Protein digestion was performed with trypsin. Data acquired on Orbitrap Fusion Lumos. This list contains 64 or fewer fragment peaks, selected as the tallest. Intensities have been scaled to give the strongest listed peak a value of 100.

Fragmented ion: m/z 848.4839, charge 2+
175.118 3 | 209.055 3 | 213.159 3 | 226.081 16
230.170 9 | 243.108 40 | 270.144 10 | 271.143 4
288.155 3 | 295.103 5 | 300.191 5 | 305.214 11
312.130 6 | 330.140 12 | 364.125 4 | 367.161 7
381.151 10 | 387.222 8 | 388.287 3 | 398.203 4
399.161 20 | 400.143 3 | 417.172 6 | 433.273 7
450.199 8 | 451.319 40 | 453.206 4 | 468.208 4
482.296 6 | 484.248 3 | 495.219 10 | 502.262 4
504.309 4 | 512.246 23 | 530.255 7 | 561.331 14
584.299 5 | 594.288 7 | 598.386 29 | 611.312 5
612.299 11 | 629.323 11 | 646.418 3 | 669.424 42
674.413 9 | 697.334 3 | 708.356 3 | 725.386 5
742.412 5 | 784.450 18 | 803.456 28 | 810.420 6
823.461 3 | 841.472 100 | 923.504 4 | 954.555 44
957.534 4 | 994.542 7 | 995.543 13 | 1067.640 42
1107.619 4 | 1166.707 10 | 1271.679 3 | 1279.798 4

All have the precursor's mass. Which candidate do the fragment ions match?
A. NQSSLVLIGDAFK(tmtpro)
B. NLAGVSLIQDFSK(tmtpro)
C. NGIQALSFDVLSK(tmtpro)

A. A count of matched b and y ions gives 15 for A, 1 for B and 2 for C.

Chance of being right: 99%
Ions assigned:
ion	m/z
internal-LV	213.159
b2-17	226.081
b2	243.108
internal-SSL-18	270.144
internal-SSL	288.155
internal-SLV	300.191
whole tag	305.214
b3-18	312.130
b3	330.140
internal-SSLV	387.222
b4-18	399.161
b4-17	400.143
b4	417.172
y1	451.319
a5	502.262
b5-18	512.246
b5	530.255
y2	598.386
b6-18	611.312
b6-17	612.299
b6	629.323
y3	669.424
b7-17	725.386
b7	742.412
y4	784.450
y5-18	823.461
y5	841.472
y6	954.555
y7	1067.640
y8	1166.707
y9	1279.798